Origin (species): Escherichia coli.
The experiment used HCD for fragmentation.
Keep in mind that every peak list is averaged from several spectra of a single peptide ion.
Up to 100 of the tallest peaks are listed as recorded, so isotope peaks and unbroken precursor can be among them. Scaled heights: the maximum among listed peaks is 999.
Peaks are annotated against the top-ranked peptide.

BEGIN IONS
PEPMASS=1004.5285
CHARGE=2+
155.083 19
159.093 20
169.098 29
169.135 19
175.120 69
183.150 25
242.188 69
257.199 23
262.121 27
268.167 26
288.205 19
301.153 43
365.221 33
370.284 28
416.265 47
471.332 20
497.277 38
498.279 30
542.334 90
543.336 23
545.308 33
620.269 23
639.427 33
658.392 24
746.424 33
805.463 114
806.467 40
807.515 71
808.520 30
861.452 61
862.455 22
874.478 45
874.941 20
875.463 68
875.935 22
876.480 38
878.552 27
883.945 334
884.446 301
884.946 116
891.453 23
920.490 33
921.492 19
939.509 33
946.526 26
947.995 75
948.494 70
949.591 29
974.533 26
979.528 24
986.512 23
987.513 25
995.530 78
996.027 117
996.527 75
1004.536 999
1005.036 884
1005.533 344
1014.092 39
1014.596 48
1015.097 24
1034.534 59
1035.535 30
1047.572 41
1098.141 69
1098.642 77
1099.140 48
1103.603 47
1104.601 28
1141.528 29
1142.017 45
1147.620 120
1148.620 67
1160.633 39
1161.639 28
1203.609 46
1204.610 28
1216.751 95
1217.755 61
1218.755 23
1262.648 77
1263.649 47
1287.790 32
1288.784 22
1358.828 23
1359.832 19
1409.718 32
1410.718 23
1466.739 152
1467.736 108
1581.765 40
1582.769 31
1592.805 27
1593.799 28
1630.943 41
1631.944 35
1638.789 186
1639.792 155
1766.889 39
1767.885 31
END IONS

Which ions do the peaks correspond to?
y1 +R = 175.120; y2 +L = 288.205; y3 +Q = 416.265; y4 +E = 545.308; y5 +L = 658.392; y6 +F = 805.463; y7 +D = 920.490; y8 +N = 1034.534; y9 +L = 1147.620; y10 +D = 1262.648; y11 +F = 1409.718; y12 +G = 1466.739; y13 +D = 1581.765; y14 +G = 1638.789; y15 +K = 1766.889; y15^2+ = 883.945; y16^2+ +K = 947.995; b2 +LK = 242.188; b3 +K = 370.284; b5 +GD = 542.334; b7 +GF = 746.424; b8 +D = 861.452; b9 +L = 974.533; b11 +ND = 1203.609; b14 +FLE = 1592.805; y15-18^2+ = 874.941; prec-18^2+ = 995.530; prec-17^2+ = 996.027; prec^2+ = 1004.536; internal KK = 257.199; internal KGD = 301.153; b5 M+1 = 543.336; y6 M+1 = 806.467; b8 M+1 = 862.455; y15^2+ M+1 = 884.446; y15^2+ M+2 = 884.946; y7 M+1 = 921.492; y16^2+ M+1 = 948.494; prec-17^2+ M+1 = 996.527; prec^2+ M+1 = 1005.036; prec^2+ M+2 = 1005.533; y8 M+1 = 1035.535; y9 M+1 = 1148.620; b11 M+1 = 1204.610; y10 M+1 = 1263.649; y11 M+1 = 1410.718; y12 M+1 = 1467.736; y13 M+1 = 1582.769; b14 M+1 = 1593.799; y14 M+1 = 1639.792; y15 M+1 = 1767.885

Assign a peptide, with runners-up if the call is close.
{"LKKGDGFDLNDFLEQLR": "firm, 99%"}

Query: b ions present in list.
b2, b3, b5, b7, b8, b9, b11 and b14.

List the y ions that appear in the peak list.
y1, y2, y3, y4, y5, y6, y7, y8, y9, y10, y11, y12, y13, y14, y15 and y16.

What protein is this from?
Signal recognition particle protein (ffh, P0AGD7), residues 323 to 339.

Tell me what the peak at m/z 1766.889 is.
Peak at m/z 1766.889, assigned y15: the last 15 residues (KGDGFDLNDFLEQLR), charge 1+.